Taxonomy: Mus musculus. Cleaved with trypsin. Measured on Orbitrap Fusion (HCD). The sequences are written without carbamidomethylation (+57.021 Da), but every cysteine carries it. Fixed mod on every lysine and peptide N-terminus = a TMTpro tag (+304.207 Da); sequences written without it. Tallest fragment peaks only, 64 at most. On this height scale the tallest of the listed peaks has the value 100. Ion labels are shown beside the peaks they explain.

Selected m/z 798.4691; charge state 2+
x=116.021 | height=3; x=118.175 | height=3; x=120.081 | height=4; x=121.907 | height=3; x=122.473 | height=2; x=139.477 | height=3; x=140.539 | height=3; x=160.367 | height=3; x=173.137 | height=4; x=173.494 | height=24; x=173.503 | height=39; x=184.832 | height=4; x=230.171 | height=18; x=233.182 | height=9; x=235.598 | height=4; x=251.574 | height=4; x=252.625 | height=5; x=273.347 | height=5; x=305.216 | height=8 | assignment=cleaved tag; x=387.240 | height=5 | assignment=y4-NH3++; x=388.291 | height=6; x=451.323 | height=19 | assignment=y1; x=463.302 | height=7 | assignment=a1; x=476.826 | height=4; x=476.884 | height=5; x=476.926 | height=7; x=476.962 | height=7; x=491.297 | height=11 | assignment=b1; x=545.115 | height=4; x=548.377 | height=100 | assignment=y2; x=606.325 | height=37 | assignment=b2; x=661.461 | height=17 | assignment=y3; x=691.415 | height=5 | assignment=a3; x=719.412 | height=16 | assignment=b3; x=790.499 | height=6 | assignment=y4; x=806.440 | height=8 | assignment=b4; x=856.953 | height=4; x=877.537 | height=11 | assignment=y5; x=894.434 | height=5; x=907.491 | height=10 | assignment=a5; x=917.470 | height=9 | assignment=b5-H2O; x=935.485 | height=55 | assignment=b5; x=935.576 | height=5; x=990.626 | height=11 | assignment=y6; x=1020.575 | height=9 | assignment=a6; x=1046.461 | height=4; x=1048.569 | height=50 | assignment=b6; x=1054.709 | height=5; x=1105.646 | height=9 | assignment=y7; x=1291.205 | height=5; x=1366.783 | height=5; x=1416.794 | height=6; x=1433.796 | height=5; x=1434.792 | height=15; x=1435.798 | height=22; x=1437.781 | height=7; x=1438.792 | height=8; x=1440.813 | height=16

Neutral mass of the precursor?
Taking the proton mass 1.00728 off the m/z and then multiplying by 2 gives 1594.924 Da.

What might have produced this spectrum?
WDLSELPK
Match confidence: confident, 99%

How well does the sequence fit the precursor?
Since the calculated m/z is 798.4681, the error works out to +1.3 ppm.

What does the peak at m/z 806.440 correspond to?
The annotation at m/z 806.440 is b4, which stands for the first 4 residues (WDLS), charge 1+.

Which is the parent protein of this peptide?
Probable ATP-dependent RNA helicase DDX17 (Ddx17, Q501J6), residues 43 to 50.